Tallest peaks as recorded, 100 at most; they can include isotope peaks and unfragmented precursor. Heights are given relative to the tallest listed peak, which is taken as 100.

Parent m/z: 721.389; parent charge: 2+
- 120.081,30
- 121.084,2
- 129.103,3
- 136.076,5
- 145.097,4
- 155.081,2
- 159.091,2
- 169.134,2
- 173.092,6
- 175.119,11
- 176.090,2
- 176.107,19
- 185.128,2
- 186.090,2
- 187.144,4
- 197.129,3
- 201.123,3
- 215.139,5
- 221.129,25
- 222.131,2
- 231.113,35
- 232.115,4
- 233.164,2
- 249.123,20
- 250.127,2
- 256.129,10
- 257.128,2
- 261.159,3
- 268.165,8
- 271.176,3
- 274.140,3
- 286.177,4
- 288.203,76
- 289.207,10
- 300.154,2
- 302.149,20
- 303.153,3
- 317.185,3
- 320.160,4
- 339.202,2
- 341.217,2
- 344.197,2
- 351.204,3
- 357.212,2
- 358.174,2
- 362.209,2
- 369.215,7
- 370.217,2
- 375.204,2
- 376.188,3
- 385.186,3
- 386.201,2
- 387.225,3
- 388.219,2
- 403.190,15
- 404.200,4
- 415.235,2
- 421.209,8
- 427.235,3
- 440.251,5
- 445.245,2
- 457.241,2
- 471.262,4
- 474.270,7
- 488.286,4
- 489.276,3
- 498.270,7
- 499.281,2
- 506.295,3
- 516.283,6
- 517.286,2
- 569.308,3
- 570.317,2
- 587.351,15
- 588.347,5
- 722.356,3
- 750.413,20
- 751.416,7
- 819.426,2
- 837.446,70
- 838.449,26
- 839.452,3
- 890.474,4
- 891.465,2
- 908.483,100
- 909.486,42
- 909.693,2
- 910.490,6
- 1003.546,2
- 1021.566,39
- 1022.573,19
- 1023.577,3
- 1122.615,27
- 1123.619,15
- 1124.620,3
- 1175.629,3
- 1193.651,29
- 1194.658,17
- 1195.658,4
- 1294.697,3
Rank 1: FTATLASYLADIR 99%
Calculated mass: 1440.7613 Da | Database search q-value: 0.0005 | Measured neutral mass: 1440.763 Da | Order not shown by the fragments: A10-D11
Peak assignments: y(1) 175.12; y(2) 288.20; y(4) 474.27; y(5) 587.35; y(6) 750.41; y(7) 837.45; y(8) 908.48; y(9) 1021.57; y(10) 1122.62; y(11) 1193.65; y(12) 1294.70; b(2) 249.12; b(3) 320.16; b(4) 421.21; y(2)-NH3 271.18; y(3)-NH3 386.20; y(4)-NH3 457.24; y(8)-H2O 890.47; y(8)-NH3 891.47; b(2)-H2O 231.11; b(3)-H2O 302.15; b(5)-H2O 516.28; a(2) 221.13; internal-TA-CO 145.10; internal-TA-H2O 155.08; internal-TA 173.09; internal-LA 185.13; internal-TL-CO 187.14; internal-TL-H2O 197.13; internal-TL 215.14; internal-TAT-H2O 256.13; internal-ATL-H2O 268.17; internal-TAT 274.14; internal-ATL 286.18; internal-LAD 300.15; internal-ATLA 357.21; internal-TATL 387.23; imm F 120.08; imm Y 136.08; imm F isotope 121.08; a(2) isotope 222.13; b(2)-H2O isotope 232.12; b(2) isotope 250.13; y(2) isotope 289.21; b(3)-H2O isotope 303.15; b(5)-H2O isotope 517.29; y(6) isotope 751.42; y(7) isotope 838.45; y(7) 2nd isotope 839.45; y(8) isotope 909.49; y(8) 2nd isotope 910.49; y(9) isotope 1022.57; y(9) 2nd isotope 1023.58; y(10) isotope 1123.62; y(10) 2nd isotope 1124.62; y(11) isotope 1194.66; y(11) 2nd isotope 1195.66

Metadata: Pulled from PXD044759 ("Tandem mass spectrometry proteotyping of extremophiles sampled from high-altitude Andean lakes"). Experimental condition: organism: unclassified Chromatiaceae bacterium; strain: isolate SS13; material: cells. The peptides result from digestion with trypsin. Instrument = Q Exactive HF.